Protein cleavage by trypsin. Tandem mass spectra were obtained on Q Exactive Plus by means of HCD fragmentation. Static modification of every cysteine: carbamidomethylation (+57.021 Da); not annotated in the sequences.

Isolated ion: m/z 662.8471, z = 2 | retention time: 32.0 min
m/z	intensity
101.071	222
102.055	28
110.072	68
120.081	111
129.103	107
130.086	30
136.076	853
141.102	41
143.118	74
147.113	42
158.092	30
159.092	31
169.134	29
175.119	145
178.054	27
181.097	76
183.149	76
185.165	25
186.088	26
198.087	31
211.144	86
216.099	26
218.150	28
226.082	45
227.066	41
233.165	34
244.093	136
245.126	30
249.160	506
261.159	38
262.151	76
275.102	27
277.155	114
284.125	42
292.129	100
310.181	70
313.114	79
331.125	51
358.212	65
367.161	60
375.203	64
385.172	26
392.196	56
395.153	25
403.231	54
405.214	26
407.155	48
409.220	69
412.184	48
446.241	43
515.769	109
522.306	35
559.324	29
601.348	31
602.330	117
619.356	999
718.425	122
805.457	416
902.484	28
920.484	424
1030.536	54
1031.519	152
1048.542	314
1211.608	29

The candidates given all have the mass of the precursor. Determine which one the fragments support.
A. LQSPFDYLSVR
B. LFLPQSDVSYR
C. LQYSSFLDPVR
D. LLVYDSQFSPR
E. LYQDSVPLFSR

E

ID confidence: 99%
Annotation: 619.36 (y5), 136.08 (immonium Y), 249.16 (a2), 920.48 (y8), 805.46 (y7), 1048.54 (y9), 101.07 (immonium Q), 1031.52 (y9-17), 175.12 (y1), 244.09 (internal QD), 718.43 (y6), 602.33 (y5-17), 277.16 (b2), 120.08 (immonium F), 515.77 (y9-18^2+), 292.13 (internal YQ), 211.14 (internal PL), 313.11 (internal QDS-18), 183.15 (internal PL-28), 262.15 (y2), 310.18 (y5^2+), 409.22 (y3), 358.21 (internal PLF), 392.20 (y3-17), 403.23 (y7^2+), 1030.54 (y9-18), 331.13 (internal QDS), 407.16 (internal YQD), 261.16 (internal LF), 522.31 (y4), 233.17 (internal LF-28), 601.35 (y5-18), 245.13 (y2-17), 158.09 (y1-17), 1211.61 (y10), 216.10 (internal QD-28), 405.21 (b3)